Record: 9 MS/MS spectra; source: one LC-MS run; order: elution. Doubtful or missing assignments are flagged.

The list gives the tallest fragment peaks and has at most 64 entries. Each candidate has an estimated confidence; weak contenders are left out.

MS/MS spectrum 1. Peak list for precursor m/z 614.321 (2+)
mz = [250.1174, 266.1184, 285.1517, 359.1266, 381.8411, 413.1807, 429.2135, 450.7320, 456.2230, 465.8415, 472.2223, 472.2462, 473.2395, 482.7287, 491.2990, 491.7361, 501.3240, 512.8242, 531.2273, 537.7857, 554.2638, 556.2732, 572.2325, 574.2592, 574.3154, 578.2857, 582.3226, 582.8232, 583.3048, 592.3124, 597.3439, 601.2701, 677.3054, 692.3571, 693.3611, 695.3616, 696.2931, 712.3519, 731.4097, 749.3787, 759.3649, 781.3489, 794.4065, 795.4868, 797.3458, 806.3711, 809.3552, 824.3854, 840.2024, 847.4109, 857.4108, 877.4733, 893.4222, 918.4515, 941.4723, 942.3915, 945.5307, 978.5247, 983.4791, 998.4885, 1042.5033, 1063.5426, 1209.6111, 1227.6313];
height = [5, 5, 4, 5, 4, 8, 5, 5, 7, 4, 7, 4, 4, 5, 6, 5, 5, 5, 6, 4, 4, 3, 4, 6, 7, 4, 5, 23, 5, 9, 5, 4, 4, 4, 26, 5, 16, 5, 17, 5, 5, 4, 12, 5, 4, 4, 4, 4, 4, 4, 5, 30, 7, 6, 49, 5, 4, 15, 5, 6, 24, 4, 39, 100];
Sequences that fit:
- [Carbamidomethyl]-KTFTTGM[Oxidation]AAVK (tentative)
- K[Carbamidomethyl]TFTTGM[Oxidation]AAVK (doubtful)
Annotated peaks for the first candidate:
mz,ion
456.22,b8++
482.73,b9-H2O++
491.74,b9++
582.32,p-CH4SO++
592.31,y6
693.36,b6
794.41,y8
877.47,y9-CH4SO
893.42,b8-H2O
941.47,y9
978.52,y10-CH4SO
1227.63,p

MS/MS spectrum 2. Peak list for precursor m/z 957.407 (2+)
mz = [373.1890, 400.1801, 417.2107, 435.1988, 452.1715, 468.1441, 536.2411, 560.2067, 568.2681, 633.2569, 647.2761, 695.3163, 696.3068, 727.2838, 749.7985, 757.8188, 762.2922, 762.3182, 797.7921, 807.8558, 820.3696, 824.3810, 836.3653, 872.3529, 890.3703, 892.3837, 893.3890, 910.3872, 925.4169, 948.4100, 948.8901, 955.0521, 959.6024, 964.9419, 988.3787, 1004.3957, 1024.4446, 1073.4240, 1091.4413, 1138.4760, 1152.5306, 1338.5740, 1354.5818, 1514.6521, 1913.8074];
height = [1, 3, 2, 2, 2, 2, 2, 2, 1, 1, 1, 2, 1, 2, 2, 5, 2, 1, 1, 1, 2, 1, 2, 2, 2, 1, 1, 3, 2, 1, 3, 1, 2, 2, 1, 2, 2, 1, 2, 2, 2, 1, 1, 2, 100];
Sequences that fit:
- [Carbamidomethyl]-GEGVC[Carbamidomethyl]TTQNSQQC[Carbamidomethyl]M[Oxidation]LK (doubtful)
Annotated peaks:
mz,ion
400.18,b4
560.21,b5
695.32,y5
757.82,y12++
762.32,b7
872.35,b8-H2O
890.37,b8
892.38,y7-H2O
893.39,y7-NH3
948.41,p-H2O++
948.89,p-NH3++
1004.40,b9
1024.44,y8
1073.42,b10-H2O
1091.44,b10
1152.53,y9
1354.58,y11
1514.65,y12
1913.81,p

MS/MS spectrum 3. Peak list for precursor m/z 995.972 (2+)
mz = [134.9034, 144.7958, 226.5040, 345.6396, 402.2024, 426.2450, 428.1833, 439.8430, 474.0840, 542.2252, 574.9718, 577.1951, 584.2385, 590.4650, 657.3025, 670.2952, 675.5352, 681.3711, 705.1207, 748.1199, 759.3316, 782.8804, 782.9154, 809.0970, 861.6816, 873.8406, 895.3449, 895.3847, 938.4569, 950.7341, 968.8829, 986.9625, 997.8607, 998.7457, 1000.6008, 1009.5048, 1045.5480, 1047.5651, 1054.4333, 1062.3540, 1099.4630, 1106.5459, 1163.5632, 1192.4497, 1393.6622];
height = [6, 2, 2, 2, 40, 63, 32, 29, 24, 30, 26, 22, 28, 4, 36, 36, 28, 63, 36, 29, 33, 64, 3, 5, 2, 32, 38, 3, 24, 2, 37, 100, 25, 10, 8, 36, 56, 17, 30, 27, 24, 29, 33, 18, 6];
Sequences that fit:
- AGGGAGGGGGAASGPAAGT[Formyl]PSAPGPR (doubtful)
Annotated peaks:
mz,ion
426.25,y4
428.18,b7
542.23,b9
670.30,b11
681.37,y7
938.46,y10
986.96,p-H2O++
1009.50,y11
1106.55,y12
1163.56,y13

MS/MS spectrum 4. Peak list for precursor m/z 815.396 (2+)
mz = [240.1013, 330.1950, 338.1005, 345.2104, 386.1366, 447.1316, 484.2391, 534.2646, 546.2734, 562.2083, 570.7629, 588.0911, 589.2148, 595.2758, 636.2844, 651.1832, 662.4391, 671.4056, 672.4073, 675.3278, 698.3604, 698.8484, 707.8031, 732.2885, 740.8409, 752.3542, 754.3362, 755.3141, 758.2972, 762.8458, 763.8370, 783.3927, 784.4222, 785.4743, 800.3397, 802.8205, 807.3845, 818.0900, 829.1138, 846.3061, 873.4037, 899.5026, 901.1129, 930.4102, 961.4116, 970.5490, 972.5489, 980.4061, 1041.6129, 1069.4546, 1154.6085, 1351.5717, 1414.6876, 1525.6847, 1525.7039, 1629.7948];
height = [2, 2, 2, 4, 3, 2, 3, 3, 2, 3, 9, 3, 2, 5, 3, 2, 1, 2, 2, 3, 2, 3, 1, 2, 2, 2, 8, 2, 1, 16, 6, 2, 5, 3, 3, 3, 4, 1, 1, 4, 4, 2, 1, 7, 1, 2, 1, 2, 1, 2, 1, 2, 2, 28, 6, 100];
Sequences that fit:
- [Carbamidomethyl]-SAEDEAADLPTKPTK (doubtful)
Annotated peaks:
mz,ion
345.21,y3
589.21,b5
671.41,y6
698.85,y13-H2O++
846.31,b8
899.50,y8
970.55,y9
1041.61,y10
1414.69,y13
1629.79,p

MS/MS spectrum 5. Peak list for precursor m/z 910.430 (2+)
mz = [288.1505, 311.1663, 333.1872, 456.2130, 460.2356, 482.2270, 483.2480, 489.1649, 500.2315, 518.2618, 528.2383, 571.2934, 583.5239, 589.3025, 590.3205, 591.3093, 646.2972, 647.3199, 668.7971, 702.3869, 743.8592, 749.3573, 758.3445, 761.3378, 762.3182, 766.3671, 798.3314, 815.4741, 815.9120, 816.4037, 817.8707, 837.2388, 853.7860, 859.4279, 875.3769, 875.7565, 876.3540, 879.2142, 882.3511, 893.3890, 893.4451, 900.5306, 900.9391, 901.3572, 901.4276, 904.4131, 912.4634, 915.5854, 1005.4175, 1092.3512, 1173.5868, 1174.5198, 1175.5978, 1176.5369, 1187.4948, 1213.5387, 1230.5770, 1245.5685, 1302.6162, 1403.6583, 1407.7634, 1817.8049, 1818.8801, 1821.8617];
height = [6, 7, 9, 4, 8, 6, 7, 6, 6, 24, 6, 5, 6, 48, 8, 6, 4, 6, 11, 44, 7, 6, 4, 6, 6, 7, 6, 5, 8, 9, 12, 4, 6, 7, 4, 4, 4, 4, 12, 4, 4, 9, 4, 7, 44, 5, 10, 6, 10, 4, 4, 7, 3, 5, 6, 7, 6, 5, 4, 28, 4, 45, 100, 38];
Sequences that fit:
- TSVQTEDDQLIAGQSAR isolated at M+1 (fairly confident)
Annotated peaks:
mz,ion
288.15,b3
333.19,y3
500.23,b5-NH3
518.26,y5
571.29,y6-H2O
589.30,y6
646.30,b6
702.39,y7
761.34,b7
766.37,y14++
815.47,y8
815.91,y15++
859.43,y16++
876.35,b8
900.94,p-H2O++
901.43,p-NH3++
1173.59,y11
1213.54,b11-NH3
1230.58,b11
1302.62,y12
1403.66,y13
1818.88,p

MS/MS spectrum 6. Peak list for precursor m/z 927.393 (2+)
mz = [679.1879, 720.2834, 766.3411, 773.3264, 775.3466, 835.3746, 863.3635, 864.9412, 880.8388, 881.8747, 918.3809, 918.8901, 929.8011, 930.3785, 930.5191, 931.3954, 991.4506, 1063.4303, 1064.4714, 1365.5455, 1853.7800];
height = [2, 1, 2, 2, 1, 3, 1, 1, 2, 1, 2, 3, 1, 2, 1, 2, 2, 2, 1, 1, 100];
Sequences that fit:
- GASFE[Carbamidomethyl]ELC[Carbamidomethyl]HNYAQDR (doubtful)
- GASFEE[Carbamidomethyl]LC[Carbamidomethyl]HNYAQDR (doubtful)
- [Carbamidomethyl]-GASFEELC[Carbamidomethyl]HNYAQDR (doubtful)
Annotated peaks for the first candidate:
mz,ion
766.34,y6
863.36,y13++
918.38,p-H2O++
918.89,p-NH3++
1063.43,y8
1365.55,b11
1853.78,p

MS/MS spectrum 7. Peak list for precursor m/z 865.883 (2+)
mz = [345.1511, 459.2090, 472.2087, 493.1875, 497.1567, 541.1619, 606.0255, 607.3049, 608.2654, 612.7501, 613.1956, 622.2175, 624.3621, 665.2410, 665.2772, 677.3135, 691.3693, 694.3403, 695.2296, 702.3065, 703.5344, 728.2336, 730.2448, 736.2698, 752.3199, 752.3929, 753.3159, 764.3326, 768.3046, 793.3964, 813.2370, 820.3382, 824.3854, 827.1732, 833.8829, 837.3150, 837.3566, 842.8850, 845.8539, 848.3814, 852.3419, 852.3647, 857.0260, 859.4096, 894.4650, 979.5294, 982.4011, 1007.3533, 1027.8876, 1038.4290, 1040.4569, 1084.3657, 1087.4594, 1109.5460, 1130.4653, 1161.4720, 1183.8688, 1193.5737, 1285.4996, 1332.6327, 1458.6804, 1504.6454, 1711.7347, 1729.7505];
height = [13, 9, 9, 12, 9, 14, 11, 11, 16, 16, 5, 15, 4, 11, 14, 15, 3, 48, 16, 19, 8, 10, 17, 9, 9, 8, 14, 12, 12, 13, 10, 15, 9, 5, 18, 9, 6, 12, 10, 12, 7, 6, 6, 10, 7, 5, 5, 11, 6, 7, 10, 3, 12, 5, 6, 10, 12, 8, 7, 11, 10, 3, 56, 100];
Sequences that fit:
- [Carbamidomethyl]-GISC[Carbamidomethyl]M[Oxidation]NTTVSESPFK (leaning)
Annotated peaks:
mz,ion
607.30,y5
622.22,b5
677.31,y6-NH3
694.34,y6
736.27,b6
752.32,y13++
793.40,y7
833.88,p-CH4SO++
837.32,b7
894.47,y8
1109.55,y10

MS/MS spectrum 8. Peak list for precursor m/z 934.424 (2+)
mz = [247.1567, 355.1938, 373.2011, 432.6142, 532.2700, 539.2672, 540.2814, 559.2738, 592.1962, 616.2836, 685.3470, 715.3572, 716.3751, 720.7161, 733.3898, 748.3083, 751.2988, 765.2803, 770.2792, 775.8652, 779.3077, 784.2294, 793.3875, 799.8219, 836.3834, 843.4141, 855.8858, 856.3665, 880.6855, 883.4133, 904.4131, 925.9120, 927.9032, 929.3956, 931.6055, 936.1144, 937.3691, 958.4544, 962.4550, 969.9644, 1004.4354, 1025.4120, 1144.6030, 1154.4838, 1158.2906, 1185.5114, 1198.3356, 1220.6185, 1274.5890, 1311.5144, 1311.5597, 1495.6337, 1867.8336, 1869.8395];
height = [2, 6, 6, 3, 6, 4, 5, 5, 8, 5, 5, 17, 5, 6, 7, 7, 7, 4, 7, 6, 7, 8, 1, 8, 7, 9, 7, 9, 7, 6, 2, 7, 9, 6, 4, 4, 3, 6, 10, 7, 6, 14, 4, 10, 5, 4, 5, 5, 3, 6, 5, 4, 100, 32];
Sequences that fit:
- SALTGEGVQDGM[Oxidation]NWVC[Carbamidomethyl]K (tentative)
Annotated peaks:
mz,ion
355.19,b4-H2O
373.20,b4
559.27,b6
616.28,b7
715.36,b8
748.31,y13++
843.41,b9
925.91,p-NH3++
958.45,b10
1025.41,y8
1495.63,y13

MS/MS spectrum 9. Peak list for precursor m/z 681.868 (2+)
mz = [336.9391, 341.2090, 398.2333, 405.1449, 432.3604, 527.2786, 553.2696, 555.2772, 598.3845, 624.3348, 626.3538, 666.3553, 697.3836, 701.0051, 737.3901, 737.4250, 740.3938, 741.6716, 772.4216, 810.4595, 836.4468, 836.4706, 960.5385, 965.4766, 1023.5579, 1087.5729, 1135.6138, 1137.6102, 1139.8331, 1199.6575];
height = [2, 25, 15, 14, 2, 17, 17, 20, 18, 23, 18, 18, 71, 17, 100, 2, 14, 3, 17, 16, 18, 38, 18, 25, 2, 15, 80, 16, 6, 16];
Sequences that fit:
- [Carbamidomethyl]-AVLGEVALYSGAR (leaning)
Annotated peaks:
mz,ion
398.23,b4
527.28,b5
553.27,y5
626.35,b6
666.36,y6
697.38,b7
737.39,y7
810.46,b8
836.47,y8
1135.61,y11

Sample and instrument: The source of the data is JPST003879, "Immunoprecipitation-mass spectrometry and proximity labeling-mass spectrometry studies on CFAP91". The sample originates from Mus musculus. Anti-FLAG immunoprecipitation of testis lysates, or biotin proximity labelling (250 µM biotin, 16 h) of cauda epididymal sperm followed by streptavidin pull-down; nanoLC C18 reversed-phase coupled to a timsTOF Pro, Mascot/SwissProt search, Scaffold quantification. Conditions of this sample: method: nanoLC-MS/MS, timsTOF Pro. The peptides come from proteins digested with trypsin.